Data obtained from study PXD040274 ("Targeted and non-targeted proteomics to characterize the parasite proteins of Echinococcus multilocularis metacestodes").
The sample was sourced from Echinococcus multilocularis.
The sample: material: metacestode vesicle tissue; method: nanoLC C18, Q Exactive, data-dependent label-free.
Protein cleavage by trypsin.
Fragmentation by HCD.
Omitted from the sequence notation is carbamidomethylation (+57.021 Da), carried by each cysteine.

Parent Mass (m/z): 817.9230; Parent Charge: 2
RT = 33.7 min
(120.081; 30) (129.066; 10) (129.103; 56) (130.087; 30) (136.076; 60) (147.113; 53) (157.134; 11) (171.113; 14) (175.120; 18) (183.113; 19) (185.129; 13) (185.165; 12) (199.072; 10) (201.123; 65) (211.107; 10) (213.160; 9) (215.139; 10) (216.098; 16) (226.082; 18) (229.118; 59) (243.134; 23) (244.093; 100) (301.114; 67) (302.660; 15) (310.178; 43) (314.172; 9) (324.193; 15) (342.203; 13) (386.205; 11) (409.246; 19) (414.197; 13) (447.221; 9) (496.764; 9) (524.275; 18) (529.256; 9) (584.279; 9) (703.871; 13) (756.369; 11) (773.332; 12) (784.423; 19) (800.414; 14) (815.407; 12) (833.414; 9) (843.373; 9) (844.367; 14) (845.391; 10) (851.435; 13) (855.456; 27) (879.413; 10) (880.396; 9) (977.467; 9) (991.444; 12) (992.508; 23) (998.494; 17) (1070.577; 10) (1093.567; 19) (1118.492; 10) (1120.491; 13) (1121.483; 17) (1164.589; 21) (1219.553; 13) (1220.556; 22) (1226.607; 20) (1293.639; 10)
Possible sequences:
1. EVLEATHAFIDVYK (almost certain, 99%)
Modified residues: none
Formula: C76H115N17O23
Monoisotopic mass: 1633.8352 Da
Precursor error: -2.3 ppm
Bond coverage: 12 of 13
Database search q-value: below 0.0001
Precursor neutral mass: 1633.831 Da
Order not shown by the fragments: E1-V2
Peak identities: 201.123 = a2, 136.076 = imm Y, 229.118 = b2, 129.103 = y1-H2O, 147.113 = y1, 310.178 = y2, 130.087 = y1-NH3, 120.081 = imm F, 855.456 = y7, 243.134 = internal LE, 992.508 = y8, 1164.589 = y10, 1226.607 = b11, 784.423 = y6, 409.246 = y3, 1093.567 = y9, 524.275 = y4, 998.494 = b9, 324.193 = b3-H2O, 703.871 = y12++, 851.435 = b8, 342.203 = b3, 185.165 = internal VL-CO, 211.107 = b2-H2O, 215.139 = internal LE-CO, 1293.639 = y11, 833.414 = b8-H2O, 213.160 = internal VL, 447.221 = internal AFID, 496.764 = y8++, 314.172 = internal LEA